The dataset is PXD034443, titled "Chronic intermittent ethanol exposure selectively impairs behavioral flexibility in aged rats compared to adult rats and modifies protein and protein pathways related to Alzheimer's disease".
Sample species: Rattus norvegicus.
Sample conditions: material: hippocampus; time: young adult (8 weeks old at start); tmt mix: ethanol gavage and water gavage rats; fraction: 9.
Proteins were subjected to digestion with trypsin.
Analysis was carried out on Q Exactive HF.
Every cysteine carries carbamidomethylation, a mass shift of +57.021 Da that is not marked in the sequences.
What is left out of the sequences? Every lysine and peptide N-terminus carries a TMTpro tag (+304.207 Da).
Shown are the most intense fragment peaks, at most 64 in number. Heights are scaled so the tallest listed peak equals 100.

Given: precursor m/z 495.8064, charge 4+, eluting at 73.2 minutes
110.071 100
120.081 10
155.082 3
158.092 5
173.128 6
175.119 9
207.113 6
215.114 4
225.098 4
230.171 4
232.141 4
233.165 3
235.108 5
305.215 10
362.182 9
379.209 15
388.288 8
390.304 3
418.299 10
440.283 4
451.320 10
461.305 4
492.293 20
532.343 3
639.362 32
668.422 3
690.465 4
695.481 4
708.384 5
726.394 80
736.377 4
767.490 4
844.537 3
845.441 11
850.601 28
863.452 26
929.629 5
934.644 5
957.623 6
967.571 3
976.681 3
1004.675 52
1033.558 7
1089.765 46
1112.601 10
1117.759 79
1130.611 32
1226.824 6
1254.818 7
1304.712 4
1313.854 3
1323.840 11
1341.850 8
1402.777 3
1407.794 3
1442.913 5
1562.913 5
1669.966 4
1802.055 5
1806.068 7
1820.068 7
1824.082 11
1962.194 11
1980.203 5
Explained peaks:
175.119  y1 +R
232.141  y2 +G
379.209  y3 +F
492.293  y4 +I
639.362  y5 +F
726.394  y6 +S
863.452  y7 +H
1033.558  y9 +GL
1130.611  y10 +P
1562.913  y11 +K
418.299  b1 +I
850.601  b2 +K
1004.675  b4 +PG
1117.759  b5 +L
1254.818  b6 +H
1341.850  b7 +S
158.092  y1-NH3
215.114  y2-NH3
362.182  y3-NH3
708.384  y6-H2O
845.441  y7-H2O
1112.601  y10-H2O
1323.840  b7-H2O
390.304  a1
976.681  a4
1089.765  a5
1226.824  a6
1313.854  a7
1980.203  p
155.082  int(PG)
207.113  int(SF-CO)
225.098  int(HS)
235.108  int(SF)
110.071  imm H
120.081  imm F
305.215  cleaved tag
Suggested sequence: IKPGLHSFIFGR - 0.99
Chemical formula: C82[13C]14H152N20[15N]4O20 | Calculated mass: 1979.1966 Da | Precursor mass error: -0.0 ppm | Cleavages seen: 11 of 11 | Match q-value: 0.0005 | Order not shown by the fragments: none